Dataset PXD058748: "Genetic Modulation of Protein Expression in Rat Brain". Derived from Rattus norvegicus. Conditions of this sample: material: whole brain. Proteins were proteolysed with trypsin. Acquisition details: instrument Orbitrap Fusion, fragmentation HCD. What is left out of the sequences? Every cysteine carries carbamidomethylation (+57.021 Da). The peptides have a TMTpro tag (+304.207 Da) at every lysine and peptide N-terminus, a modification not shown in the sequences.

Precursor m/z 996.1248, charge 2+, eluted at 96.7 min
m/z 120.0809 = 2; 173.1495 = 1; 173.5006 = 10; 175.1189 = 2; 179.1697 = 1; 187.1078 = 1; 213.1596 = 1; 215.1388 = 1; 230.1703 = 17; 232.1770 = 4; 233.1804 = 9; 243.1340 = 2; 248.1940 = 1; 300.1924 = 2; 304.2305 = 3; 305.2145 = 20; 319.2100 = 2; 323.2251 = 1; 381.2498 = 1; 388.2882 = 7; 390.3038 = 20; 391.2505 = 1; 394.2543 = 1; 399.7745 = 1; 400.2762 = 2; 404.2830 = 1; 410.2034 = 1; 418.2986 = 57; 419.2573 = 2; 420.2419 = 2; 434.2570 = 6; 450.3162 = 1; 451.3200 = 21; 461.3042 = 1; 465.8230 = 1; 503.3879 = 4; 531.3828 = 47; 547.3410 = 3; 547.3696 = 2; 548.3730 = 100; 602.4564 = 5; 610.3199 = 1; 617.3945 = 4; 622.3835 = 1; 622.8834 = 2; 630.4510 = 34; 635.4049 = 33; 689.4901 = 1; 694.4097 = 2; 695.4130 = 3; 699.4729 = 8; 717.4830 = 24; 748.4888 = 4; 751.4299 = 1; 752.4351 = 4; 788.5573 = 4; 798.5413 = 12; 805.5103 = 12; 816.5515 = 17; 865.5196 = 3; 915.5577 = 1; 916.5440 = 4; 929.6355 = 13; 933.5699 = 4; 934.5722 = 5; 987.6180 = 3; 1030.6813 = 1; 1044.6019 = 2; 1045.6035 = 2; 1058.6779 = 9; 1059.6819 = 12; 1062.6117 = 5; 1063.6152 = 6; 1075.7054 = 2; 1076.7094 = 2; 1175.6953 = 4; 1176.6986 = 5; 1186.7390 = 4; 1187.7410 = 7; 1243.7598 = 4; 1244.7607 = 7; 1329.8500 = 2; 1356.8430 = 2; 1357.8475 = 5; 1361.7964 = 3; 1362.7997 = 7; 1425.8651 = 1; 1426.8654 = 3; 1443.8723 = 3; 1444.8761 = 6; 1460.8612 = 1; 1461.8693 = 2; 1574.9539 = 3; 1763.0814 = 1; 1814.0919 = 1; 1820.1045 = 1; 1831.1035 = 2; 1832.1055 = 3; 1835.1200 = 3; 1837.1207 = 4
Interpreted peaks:
451.3200  y1
548.3730  y2
635.4049  y3
748.4888  y4
805.5103  y5
933.5699  y6
1062.6117  y7
1175.6953  y8
1361.7964  y10
1460.8612  y11
418.2986  b1
531.3828  b2
630.4510  b3
717.4830  b4
816.5515  b5
929.6355  b6
1058.6779  b7
1186.7390  b8
1243.7598  b9
1356.8430  b10
1443.8723  b11
617.3945  y3-H2O
915.5577  y6-H2O
916.5440  y6-NH3
1044.6019  y7-H2O
699.4729  b4-H2O
798.5413  b5-H2O
1425.8651  b11-H2O
390.3038  a1
503.3879  a2
602.4564  a3
689.4901  a4
788.5573  a5
1030.6813  a7
987.6180  parent-NH3++
187.1078  int(VS)
213.1596  int(LV)
215.1388  int(LE-CO)
243.1340  int(LE)
300.1924  int(LVS)
305.2145  intact tag
1045.6035  y7-H2O M+1
1059.6819  b7 M+1
1063.6152  y7 M+1
1176.6986  y8 M+1
1444.8761  b11 M+1
ID: LLVSVLEQGLSPK - confident
Chemical formula: C79[13C]14H161N17[15N]4O25
Theoretical neutral mass: 1990.2324 Da
Precursor error: +1.3 ppm
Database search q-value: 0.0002
Source protein: Chaperone Ric-8A (Ric8a, Q80ZG1)
Order taken from the database: none